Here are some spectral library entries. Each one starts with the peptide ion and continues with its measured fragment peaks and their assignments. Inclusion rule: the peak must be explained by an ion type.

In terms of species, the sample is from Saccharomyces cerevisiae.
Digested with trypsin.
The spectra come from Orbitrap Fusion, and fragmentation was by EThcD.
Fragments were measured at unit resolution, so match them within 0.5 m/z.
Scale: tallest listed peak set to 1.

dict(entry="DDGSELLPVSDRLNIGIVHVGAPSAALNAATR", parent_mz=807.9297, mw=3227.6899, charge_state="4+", ions=[(259.02,0.26,"y2-NH3+"),(418.16,0.20,"y4+"),(516.20,0.75,"z5+"),(521.18,0.45,"c5+"),(634.24,0.46,"c6+"),(771.40,0.37,"z8+"),(787.37,0.18,"y8+"),(795.16,1.00,"z17++"),(802.88,0.73,"y17++"),(850.06,0.50,"c16++"),(851.39,0.39,"z18++"),(859.43,0.20,"y18++"),(908.64,0.49,"z19++"),(943.37,0.24,"c9+"),(952.51,0.45,"y28+++"),(981.41,0.36,"y29+++"),(1026.51,0.46,"z11+"),(1030.47,0.33,"c10+"),(1043.31,0.96,"z21++"),(1083.54,0.22,"z12+"),(1100.95,0.64,"z22++"),(1144.32,0.34,"z23++"),(1357.89,0.20,"c27++")])
Chance of being right: 0.99

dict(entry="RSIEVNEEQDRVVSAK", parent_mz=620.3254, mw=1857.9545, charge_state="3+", ions=[(174.09,0.25,"c1+"),(261.08,0.28,"c2+"),(374.13,1.00,"c3+"),(388.15,0.22,"z4+"),(487.26,0.34,"z5+"),(503.21,0.13,"c4+"),(602.26,0.14,"c5+"),(643.43,0.30,"z6+"),(716.37,0.31,"c6+"),(758.42,0.29,"z7+"),(830.16,0.18,"c14++"),(845.41,0.48,"c7+"),(865.63,0.31,"c15++"),(886.33,0.17,"z8+"),(974.47,0.15,"c8+"),(1015.51,0.54,"z9+"),(1031.53,0.10,"y9+"),(1102.52,0.50,"c9+"),(1144.49,0.14,"z10+"),(1217.49,0.07,"c10+")])
Chance of being right: 0.99

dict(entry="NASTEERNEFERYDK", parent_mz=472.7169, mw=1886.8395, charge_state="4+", ions=[(186.07,0.35,"b2+"),(246.11,0.15,"z2+"),(391.09,0.21,"c4+"),(409.17,0.26,"z3+"),(460.29,0.20,"c8++"),(485.94,0.62,"z7++"),(493.76,0.19,"y7++"),(520.25,0.64,"c5+"),(542.71,0.37,"z8++"),(565.29,0.49,"z4+"),(649.19,0.34,"c6+"),(662.94,0.70,"c11++"),(685.53,1.00,"z10++"),(694.32,0.19,"z5+"),(740.81,0.36,"c12++"),(750.26,0.40,"z11++"),(800.57,0.71,"z12++"),(805.34,0.39,"c7+"),(808.41,0.21,"y12++"),(822.54,0.95,"c13++"),(852.05,0.19,"y13++"),(880.03,0.74,"c14++"),(887.50,0.22,"y14++"),(970.51,0.16,"z7+")])
Chance of being right: 0.99